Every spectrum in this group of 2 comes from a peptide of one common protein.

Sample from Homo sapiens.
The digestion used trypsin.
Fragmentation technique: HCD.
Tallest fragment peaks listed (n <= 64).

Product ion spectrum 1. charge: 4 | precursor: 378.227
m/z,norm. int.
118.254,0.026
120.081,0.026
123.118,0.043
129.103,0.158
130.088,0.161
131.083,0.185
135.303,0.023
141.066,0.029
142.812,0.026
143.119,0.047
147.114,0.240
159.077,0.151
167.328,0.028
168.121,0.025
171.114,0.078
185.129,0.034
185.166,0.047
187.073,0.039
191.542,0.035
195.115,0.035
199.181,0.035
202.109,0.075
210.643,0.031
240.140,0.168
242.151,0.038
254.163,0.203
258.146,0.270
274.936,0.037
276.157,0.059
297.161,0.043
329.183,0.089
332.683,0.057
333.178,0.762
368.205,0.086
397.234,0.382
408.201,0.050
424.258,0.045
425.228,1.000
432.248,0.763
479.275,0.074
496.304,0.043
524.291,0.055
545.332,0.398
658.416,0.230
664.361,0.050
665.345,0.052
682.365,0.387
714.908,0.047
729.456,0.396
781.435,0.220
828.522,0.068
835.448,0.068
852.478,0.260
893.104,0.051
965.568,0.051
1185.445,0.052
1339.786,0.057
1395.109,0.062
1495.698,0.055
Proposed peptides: {"RPNGVSAVALLVGEK": "99%"}
What each peak is: y1-H2O at 129.103, y1-NH3 at 130.088, SA-CO internal at 131.083, SA-H2O internal at 141.066, AV-CO internal at 143.119, y1 at 147.114, SA internal at 159.077, AV internal at 171.114, AL internal at 185.129, GE internal at 187.073, AVA internal at 242.151, b2 at 254.163, y2-H2O at 258.146, y2 at 276.157, b6-H2O²⁺ at 297.161, SAVA internal at 329.183, b7-H2O²⁺ at 332.683, y3 at 333.178, b3 at 368.205, a4 at 397.234, b4-NH3 at 408.201, b4 at 425.228, y4 at 432.248, a5 at 496.304, b5 at 524.291, y5 at 545.332, y6 at 658.416, b7-H2O at 664.361, b7-NH3 at 665.345, b7 at 682.365, y7 at 729.456, b8 at 781.435, y8 at 828.522, b9-NH3 at 835.448, b9 at 852.478

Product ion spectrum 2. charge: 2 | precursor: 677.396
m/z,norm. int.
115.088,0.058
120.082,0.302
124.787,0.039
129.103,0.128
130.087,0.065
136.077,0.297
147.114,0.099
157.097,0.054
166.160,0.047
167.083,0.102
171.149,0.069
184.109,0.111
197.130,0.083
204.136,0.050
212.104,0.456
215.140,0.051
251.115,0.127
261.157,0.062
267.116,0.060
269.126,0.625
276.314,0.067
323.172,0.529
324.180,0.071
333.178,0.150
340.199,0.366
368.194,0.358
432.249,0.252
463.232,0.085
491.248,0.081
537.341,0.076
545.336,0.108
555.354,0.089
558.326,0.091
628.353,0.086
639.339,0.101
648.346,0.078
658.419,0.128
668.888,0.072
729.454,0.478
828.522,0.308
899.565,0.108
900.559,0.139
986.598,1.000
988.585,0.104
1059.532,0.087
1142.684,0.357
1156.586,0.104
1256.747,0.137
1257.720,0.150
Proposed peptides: {"PNGVSAVALLVGEK": "99%"}
What each peak is: y1-H2O at 129.103, y1-NH3 at 130.087, y1 at 147.114, GV internal at 157.097, a2 at 184.109, b2 at 212.104, b3-H2O at 251.115, b3 at 269.126, y3 at 333.178, a4 at 340.199, b4 at 368.194, y4 at 432.249, y5 at 545.336, y6 at 658.419, p-NH3²⁺ at 668.888, y7 at 729.454, y8 at 828.522, y9 at 899.565, y10 at 986.598, y12 at 1142.684, y13 at 1256.747

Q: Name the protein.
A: Splicing factor C9orf78 (C9orf78, Q9NZ63).

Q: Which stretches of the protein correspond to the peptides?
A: RPNGVSAVALLVGEK (43-57), PNGVSAVALLVGEK (44-57).

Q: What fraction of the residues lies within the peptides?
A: Covered residues: 15/289 (5%).